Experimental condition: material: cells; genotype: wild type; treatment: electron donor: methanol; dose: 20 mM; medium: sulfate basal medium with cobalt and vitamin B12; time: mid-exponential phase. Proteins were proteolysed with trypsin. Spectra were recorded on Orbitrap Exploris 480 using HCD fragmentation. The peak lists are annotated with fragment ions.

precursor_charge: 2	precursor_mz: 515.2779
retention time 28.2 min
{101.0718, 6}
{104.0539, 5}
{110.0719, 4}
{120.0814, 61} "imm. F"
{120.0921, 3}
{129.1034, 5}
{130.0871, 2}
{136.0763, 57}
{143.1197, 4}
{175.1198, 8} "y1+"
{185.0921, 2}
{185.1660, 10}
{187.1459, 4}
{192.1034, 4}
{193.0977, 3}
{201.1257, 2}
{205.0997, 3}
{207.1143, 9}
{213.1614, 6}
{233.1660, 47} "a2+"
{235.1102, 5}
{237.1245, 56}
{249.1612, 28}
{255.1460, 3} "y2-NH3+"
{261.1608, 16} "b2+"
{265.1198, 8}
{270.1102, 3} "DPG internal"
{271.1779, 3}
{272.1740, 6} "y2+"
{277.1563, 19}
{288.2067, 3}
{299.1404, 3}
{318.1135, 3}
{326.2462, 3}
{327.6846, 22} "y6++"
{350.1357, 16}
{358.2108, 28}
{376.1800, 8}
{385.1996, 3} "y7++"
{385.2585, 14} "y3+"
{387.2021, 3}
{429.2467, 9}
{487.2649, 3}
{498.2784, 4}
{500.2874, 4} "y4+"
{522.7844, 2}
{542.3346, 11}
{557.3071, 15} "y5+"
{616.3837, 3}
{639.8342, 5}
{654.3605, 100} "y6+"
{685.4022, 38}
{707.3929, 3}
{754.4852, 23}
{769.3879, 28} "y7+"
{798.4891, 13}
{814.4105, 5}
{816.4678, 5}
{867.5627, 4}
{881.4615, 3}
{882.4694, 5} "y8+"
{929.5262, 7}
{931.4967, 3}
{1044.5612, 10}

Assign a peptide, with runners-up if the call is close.
#1 FLDPGDLPR - 0.99
Likely co-fragmented peptide: TYYADMLGIPRDK [z=3] - b2+ 265.1198; y6+ 685.4022; y7+ 798.4891; y8+ 929.5262; y9+ 1044.5612